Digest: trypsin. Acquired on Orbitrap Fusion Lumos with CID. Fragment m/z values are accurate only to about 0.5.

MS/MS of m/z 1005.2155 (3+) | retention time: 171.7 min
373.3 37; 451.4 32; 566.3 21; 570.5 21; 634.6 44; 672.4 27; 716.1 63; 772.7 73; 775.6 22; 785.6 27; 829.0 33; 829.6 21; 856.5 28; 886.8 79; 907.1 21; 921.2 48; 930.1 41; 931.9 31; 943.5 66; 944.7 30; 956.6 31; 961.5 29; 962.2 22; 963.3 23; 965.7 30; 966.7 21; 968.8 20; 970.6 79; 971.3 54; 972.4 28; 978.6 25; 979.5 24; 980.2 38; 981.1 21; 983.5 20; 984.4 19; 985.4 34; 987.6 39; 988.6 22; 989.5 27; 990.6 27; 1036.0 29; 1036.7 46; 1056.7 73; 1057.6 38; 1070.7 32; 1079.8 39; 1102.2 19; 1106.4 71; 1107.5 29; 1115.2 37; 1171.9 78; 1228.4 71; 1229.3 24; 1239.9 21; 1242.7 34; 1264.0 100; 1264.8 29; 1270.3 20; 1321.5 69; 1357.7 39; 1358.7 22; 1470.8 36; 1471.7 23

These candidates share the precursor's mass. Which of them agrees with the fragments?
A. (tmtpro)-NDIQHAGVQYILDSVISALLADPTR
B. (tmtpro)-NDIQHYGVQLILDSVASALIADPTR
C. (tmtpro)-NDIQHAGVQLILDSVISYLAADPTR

Chosen: A ((tmtpro)-NDIQHAGVQYILDSVISALLADPTR). Series b and y, matched ions: 27 for A, 14 for B and 10 for C.

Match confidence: confident, 99%
Fragment ions:
b21^2	1264.0
b13^2	886.8
b19^2	1171.9
b11^2	772.7
y10	1056.7
b20^2	1228.4
b22^2	1321.5
y9	943.5
b10^2	716.1
b14-H2O^2	921.2
b9^2	634.6
b14^2	930.1
b17^2	1079.8
y18^2	987.6
y13	1357.7
y10 M+1	1057.6
y3	373.3
b18^2	1115.2
y14	1470.8
y12	1242.7
b12^2	829.0
b17-H2O^2	1070.7
y9 M+1	944.7
b16^2	1036.0
y8	856.5
y7	785.6
y6	672.4
y18-H2O^2	978.6
y14 M+1	1471.7
y13 M+1	1358.7
b8^2	570.5
b6	983.5